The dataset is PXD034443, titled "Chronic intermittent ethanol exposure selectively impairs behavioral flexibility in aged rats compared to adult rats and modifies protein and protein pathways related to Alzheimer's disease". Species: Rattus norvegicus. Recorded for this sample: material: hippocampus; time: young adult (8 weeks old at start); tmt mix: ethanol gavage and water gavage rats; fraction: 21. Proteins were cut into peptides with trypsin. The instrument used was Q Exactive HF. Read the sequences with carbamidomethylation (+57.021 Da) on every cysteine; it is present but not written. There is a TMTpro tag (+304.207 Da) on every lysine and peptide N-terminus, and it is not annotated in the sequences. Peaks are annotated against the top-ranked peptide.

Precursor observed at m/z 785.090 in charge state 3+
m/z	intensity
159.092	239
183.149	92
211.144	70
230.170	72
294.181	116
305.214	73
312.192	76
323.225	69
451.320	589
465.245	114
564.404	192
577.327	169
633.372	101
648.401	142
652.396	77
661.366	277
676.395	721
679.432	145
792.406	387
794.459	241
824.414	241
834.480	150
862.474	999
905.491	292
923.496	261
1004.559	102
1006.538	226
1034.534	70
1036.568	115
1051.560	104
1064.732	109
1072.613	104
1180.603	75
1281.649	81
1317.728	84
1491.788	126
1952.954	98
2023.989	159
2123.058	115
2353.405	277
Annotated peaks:
y1 +K	451.320
y2 +L	564.404
y3 +D	679.432
y4 +D	794.459
y5 +E	923.496
y6 +Q	1051.560
y7 +E	1180.603
y8 +T	1281.649
y10 +PL	1491.788
b3 +SQG	577.327
b4 +V	676.395
b5 +W	862.474
b7 +PL	1072.613
y5-H2O	905.491
y6-NH3	1034.534
a4	648.401
a5	834.480
int PL-CO	183.149
int PL	211.144
int PLT-H2O	294.181
int PLT	312.192
imm(W)	159.092
intact tag	305.214
Proposed sequence: SQGVWPLTEQEDDLK
Estimated confidence: very high
Taxon: Rattus norvegicus; Residues the ladder does not order: S1-G3, P6-L7